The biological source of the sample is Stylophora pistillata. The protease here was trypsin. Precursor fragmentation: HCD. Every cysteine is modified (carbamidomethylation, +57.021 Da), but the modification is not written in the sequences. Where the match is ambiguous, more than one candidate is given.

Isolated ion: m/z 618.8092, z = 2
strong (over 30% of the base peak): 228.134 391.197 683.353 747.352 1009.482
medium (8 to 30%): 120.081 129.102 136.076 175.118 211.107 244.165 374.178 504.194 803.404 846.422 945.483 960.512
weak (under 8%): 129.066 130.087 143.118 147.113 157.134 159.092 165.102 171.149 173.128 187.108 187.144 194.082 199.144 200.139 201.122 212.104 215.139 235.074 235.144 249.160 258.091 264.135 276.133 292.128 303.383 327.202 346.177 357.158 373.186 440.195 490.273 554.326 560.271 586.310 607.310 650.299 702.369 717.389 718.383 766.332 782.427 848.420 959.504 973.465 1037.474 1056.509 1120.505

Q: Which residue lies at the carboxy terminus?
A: K, that is, lysine.

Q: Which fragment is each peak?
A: y1 +K at 147.113; y2 +P at 244.165; y5 +CVM[Oxidation] at 650.299; y6++ +P at 374.178; y8 +YV at 1009.482; b2 +VQ at 228.134; b3 +Y at 391.197; b4 +V at 490.273; b6 +PC at 747.352; b7 +V at 846.422; y1-H2O at 129.102; y1-NH3 at 130.087; y3-CH4SO at 327.202; y6-CH4SO at 683.353; y7-CH4SO at 782.427; y8-CH4SO at 945.483; y9-NH3 at 1120.505; b2-NH3 at 211.107; b3-H2O at 373.186; a2 at 200.139; PC internal at 258.091; QY-CO internal at 264.135; QY internal at 292.128; VPC internal at 357.158; PCVM[Oxidation] internal at 504.194; imm(Y) at 136.076

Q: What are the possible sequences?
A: VQYVPCVM[Oxidation]PK
Conf.: 99%

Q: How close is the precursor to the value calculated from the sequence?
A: That is an error of -0.3 ppm, since the calculated m/z is 618.8094.